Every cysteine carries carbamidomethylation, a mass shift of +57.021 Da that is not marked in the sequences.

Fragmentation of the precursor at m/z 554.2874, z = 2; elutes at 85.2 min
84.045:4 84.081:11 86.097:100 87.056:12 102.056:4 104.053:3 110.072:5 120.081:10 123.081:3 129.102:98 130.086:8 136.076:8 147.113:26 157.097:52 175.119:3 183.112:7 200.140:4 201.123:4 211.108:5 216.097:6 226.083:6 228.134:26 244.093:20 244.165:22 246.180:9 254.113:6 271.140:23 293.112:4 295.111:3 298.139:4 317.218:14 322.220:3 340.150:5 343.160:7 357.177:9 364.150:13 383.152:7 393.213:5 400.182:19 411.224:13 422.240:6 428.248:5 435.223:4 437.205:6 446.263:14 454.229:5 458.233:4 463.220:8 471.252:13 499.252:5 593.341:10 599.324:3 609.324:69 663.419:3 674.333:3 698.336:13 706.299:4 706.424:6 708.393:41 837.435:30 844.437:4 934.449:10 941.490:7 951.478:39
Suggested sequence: (+43.01)-LNEVYEAVK
Chance of being right: 0.99
Error: -0.5 ppm; Species: Homo sapiens; Observed mass: 1106.560 Da
Fragment assignments:
  147.113 y1
  246.180 y2
  317.218 y3
  446.263 y4
  609.324 y5
  708.393 y6
  837.435 y7
  951.478 y8
  157.097 b1
  271.140 b2
  400.182 b3
  499.252 b4
  130.086 y1-NH3
  428.248 y4-H2O
  934.449 y8-NH3
  254.113 b2-NH3
  383.152 b3-NH3
  129.102 a1
  216.097 NE-CO internal
  226.083 NE-H2O internal
  244.093 NE internal
  293.112 YE internal
  343.160 NEV internal
  364.150 YEA internal
  463.220 VYEA internal
  84.045 imm. E-H2O
  84.081 imm. K-NH3
  86.097 imm. L/I
  87.056 imm. N
  102.056 imm. E
  136.076 imm. Y

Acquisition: Sample source (organism): Homo sapiens. Digestion: trypsin. Note that fragmentation was by HCD.